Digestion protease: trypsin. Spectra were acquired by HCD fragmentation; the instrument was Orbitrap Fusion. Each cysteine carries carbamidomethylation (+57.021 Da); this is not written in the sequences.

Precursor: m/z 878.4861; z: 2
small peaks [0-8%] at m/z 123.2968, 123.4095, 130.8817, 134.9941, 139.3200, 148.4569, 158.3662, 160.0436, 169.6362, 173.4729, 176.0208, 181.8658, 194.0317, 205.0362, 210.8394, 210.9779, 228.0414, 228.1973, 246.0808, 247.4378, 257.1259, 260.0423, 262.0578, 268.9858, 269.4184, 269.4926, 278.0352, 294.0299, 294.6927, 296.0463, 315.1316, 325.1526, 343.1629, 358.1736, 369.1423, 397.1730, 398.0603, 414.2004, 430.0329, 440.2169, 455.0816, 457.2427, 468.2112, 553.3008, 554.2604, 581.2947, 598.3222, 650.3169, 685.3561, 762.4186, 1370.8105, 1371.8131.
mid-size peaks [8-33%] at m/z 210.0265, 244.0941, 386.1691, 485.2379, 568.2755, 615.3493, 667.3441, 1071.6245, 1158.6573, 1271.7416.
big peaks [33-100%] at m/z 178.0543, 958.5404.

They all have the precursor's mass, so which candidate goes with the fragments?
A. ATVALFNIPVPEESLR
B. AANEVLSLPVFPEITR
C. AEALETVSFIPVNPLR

Answer: B
Series b and y, matched ions: 0 for A, 12 for B and 0 for C.

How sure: very strong
Interpreted peaks: 615.35 y5+, 762.42 y6+, 958.54 y8+, 1071.62 y9+, 1158.66 y10+, 1271.74 y11+, 1370.81 y12+, 257.13 b3+, 386.17 b4+, 485.24 b5+, 598.32 b6+, 685.36 b7+, 369.14 b4-NH3+, 468.21 b5-NH3+, 581.29 b6-NH3+, 667.34 b7-H2O+, 358.17 a4+, 457.24 a5+, 244.09 int NE, 315.13 int ANE, 325.15 int NEV-H2O, 343.16 int NEV, 414.20 int ANEV, 1371.81 y12+ 13C